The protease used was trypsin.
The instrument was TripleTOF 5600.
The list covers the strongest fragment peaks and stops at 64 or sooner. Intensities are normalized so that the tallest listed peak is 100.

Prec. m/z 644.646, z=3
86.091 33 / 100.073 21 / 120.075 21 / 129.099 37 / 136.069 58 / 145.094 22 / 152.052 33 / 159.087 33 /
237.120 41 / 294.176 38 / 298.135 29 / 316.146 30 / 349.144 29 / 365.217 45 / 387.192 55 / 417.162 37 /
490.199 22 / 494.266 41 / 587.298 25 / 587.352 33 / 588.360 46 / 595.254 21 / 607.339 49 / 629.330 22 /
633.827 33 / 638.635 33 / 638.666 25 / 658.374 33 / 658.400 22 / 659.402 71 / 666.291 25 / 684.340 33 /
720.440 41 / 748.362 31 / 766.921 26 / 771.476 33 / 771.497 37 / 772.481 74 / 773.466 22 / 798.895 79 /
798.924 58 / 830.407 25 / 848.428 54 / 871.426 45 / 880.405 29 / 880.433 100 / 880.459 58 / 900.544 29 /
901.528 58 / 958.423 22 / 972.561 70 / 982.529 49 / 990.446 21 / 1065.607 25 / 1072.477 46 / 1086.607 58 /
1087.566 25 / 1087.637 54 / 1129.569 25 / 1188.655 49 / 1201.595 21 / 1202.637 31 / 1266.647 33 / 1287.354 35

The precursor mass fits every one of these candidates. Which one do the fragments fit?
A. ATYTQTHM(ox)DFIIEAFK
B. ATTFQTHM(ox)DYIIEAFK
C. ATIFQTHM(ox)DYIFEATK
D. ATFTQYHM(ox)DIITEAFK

Option A.

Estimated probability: 0.99
Fragment annotation: 880.433: y14 2+, 798.895: y13 2+, 848.428: y14-CH4SO 2+, 607.339: y5, 982.529: y8, 365.217: y3, 871.426: y14-H2O 2+, 494.266: y4, 720.440: y6, 294.176: y2, 638.635: prec-H2O 3+, 684.340: y11 2+, 748.362: y12 2+, 1129.569: y9